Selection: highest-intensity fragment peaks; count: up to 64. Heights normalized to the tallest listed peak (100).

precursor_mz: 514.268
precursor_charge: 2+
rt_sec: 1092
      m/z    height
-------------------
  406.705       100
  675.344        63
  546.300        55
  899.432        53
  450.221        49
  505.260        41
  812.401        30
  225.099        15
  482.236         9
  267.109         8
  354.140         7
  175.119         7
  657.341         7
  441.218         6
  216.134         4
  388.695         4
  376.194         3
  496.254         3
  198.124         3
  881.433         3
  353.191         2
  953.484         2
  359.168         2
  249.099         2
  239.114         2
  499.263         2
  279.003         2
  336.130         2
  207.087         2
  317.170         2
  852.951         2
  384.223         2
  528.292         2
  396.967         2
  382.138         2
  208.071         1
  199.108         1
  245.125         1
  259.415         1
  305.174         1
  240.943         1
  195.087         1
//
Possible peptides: {"KSHEGINSR": "99%"}
Calculated mass: 1026.5207 Da
Share of listed intensity explained: 93%
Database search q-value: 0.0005
Observed mass: 1026.521 Da
Fragment matches: 175.12 (y1+), 376.19 (y3+), 546.30 (y5+), 675.34 (y6+), 812.40 (y7+), 406.71 (y7++), 899.43 (y8+), 450.22 (y8++), 216.13 (b2+), 353.19 (b3+), 482.24 (b4+), 245.13 (y2-NH3+), 359.17 (y3-NH3+), 528.29 (y5-H2O+), 441.22 (y8-H2O++), 198.12 (b2-H2O+), 199.11 (b2-NH3+), 505.26 (parent-H2O++), 207.09 (internal SH-H2O), 225.10 (internal SH), 239.11 (internal HE-CO), 249.10 (internal HE-H2O), 267.11 (internal HE), 336.13 (internal SHE-H2O), 354.14 (internal SHE)

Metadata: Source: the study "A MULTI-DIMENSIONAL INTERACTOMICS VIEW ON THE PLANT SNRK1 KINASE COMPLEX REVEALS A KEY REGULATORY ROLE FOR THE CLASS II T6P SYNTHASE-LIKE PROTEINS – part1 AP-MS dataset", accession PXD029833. The sample was obtained from Arabidopsis thaliana. The digesting enzyme was trypsin.